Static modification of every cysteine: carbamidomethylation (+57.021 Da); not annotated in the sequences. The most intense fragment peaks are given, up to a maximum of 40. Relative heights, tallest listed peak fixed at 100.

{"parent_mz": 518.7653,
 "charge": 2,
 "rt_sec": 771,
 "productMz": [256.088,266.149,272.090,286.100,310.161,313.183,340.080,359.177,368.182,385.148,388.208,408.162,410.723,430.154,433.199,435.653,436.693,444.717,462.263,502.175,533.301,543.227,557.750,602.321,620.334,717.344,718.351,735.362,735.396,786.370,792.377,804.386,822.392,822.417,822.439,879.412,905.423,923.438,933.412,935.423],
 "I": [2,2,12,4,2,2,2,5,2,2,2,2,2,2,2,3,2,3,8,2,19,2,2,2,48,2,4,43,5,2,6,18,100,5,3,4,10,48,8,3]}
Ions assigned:
822.392 y8
923.438 y9
620.334 y6
735.362 y7
533.301 y5
804.386 y8-H2O
905.423 y9-H2O
462.263 y4
359.177 y7-H2O++
368.182 y7++
717.344 y7-H2O
602.321 y6-H2O
Ranking:
* LTSDSASSIR, probability 0.99
Calculated monoisotopic mass: 1035.5197 Da | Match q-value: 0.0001 | Precursor neutral mass: 1035.516 Da | Order taken from the database: S7-R10

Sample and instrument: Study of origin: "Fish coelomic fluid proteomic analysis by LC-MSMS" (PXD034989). The digesting enzyme was trypsin. The mass spectrometer was timsTOF Pro.